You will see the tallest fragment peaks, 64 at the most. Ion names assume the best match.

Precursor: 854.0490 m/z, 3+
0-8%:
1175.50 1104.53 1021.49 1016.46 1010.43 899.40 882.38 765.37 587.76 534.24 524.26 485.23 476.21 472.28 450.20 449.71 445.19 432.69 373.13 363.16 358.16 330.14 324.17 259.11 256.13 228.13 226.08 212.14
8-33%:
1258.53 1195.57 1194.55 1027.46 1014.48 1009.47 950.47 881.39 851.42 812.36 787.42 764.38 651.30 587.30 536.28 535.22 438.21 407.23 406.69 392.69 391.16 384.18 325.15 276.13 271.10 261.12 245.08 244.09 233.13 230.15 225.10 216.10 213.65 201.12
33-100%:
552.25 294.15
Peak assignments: 294.15 -> y2+ +M[Oxidation]K, 407.23 -> y3+ +I, 536.28 -> y4+ +E, 651.30 -> y5+ +D, 764.38 -> y6+ +L, 851.42 -> y7+ +S, 1014.48 -> y8+ +Y, 1258.53 -> y10+ +DE, 225.10 -> b2+ +HS, 324.17 -> b3+ +V, 438.21 -> b4+ +N, 552.25 -> b5+ +N, 325.15 -> b6++ +P, 812.36 -> b7+ +Y, 406.69 -> b7++, 899.40 -> b8+ +S, 450.20 -> b8++, 1027.46 -> b9+ +Q, 587.76 -> b10++ +F, 230.15 -> y2-CH4SO+, 587.30 -> y5-CH4SO+, 787.42 -> y7-CH4SO+, 1194.55 -> y10-CH4SO+, 534.24 -> b5-H2O+, 535.22 -> b5-NH3+, 881.39 -> b8-H2O+, 882.38 -> b8-NH3+, 1010.43 -> b9-NH3+, 524.26 -> a5+, 358.16 -> internal-LDE, 391.16 -> internal-FQD, 445.19 -> internal-SLDE, 476.21 -> internal-PYSQ
Best match: HSVNNPYSQFQDEYSLDEIM[Oxidation]K
Confidence: 0.99
Not ruled out: nothing close
Chemical formula: C111H162N28O40S; Calculated mass: 2559.1224 Da; Explained intensity: 62%; Backbone bonds with an ion: 17 of 20; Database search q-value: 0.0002; Measured neutral mass: 2559.125 Da; Order taken from the database: H1-S2, D12-E13, M20-K21

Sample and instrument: The sample is from Rattus norvegicus. Enzyme: trypsin. Acquisition was done on Q Exactive HF-X.